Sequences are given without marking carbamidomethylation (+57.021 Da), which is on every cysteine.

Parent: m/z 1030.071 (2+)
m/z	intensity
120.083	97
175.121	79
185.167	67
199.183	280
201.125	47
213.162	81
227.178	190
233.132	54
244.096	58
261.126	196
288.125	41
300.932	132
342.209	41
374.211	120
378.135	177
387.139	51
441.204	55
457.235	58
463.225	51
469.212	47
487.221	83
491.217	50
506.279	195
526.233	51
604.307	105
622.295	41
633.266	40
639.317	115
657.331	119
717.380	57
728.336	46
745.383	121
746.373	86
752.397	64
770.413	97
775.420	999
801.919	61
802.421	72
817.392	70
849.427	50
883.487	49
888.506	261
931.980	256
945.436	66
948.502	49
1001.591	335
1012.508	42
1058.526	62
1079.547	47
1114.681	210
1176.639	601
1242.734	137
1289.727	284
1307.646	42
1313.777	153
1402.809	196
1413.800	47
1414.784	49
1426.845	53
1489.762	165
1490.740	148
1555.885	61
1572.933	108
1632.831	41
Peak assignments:
  120.08 imm F
  175.12 y1
  342.21 VEL internal
  387.14 b4-H2O
  506.28 y4
  633.27 b6
  728.34 b7-H2O
  775.42 y7
  817.39 b8
  888.51 y8
  945.44 b9
  1001.59 y9
  1058.53 b10
  1114.68 y10
  1242.73 y11
  1313.78 y12
  1426.85 y13
  1555.89 y14
Peptide matches:
1. GMDTVELAQILLPTAPSFR	90%
Calculated monoisotopic mass: 2058.0820 Da
Explained intensity: 37%
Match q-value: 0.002
Order taken from the database: G1-V5, P13-A15, P16-F18
Looks chimeric with: IVTNPDIDLMVLDVMM[Oxidation]PK, charge 2, m/z 1030.53; its peaks: b2 213.16, y7 849.43, y8 948.50, y9 1079.55, y14 1632.83

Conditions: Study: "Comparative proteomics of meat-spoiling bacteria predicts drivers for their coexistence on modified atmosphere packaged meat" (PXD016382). Conditions of this sample: material: bacterial cells; medium: meat simulation medium; time: exponential growth phase. Enzymatic digestion was performed using trypsin. Note that the data were acquired on Q Exactive HF-X with HCD fragmentation.